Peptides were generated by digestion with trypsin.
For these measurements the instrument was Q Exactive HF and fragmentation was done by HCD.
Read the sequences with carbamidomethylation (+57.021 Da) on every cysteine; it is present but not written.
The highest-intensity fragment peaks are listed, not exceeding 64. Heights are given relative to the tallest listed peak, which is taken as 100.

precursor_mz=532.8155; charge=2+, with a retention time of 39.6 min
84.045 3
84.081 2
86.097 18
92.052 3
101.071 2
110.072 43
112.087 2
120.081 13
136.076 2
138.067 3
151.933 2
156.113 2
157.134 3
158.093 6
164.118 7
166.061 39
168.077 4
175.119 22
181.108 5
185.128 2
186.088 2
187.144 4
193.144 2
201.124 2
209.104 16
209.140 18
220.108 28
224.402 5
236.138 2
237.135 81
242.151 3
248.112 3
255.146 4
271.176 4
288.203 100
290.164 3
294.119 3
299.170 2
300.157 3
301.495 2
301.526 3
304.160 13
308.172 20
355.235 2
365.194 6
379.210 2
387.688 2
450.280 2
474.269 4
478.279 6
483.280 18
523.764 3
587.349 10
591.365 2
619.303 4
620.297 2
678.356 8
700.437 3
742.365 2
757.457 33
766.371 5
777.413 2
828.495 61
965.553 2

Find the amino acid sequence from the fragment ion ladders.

Precursor (2+) at m/z 532.8155: neutral mass 1063.616 Da.

Starting from water plus a proton (19.018), the y series reads from the C-terminus:
y1 175.119: +156.101 = R
y2 288.203: +113.084 = L/I
y ion 474.269: +186.066 = tentatively W, or A + D, or E + G, order unknown
y ion 587.349: +113.080 = L/I
y ion 700.437: +113.088 = L/I
y ion 757.457: +57.020 = G
y ion 828.495: +71.038 = A
y ion 965.553: +137.058 = H
MH+ minus the last y ion: 99.07 = V

Start at 1.007 (a proton) and follow the b series from the N-terminus:
b2 237.135: +236.128 = tentatively H + V, order unknown
b3 308.172: +71.037 = A
b4 365.194: +57.022 = G
b5 478.279: +113.085 = L/I
b6 591.365: +113.086 = L/I

Together the steps give VHAGLL{186.066}LR, with each open stretch written as its mass. Leu and Ile weigh the same, so both are written L.

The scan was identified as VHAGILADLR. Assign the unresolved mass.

AD accounts for the 186.066 gap (calc. 186.064).
Its calculated mass is 1063.614 Da, and the precursor gives 1063.616.

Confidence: 0.99
Marked peaks: imm L/I 86.097, imm H 110.072, imm R-NH3 112.087, int. LA-CO 157.134, y1-NH3 158.093, y1 175.119, int. HA-CO 181.108, int. LA 185.128, int. HA 209.104, a2 209.140, b2 237.135, int. AGI 242.151, y2-NH3 271.176, y2 288.203, b3-H2O 290.164, int. LAD 300.157, b3 308.172, int. AGIL 355.235, b4 365.194, int. HAGI 379.210, a5 450.280, y4 474.269, b5 478.279, y9 2+ 483.280, y5 587.349, b6 591.365, y6 700.437, y7 757.457, y8 828.495, y9 965.553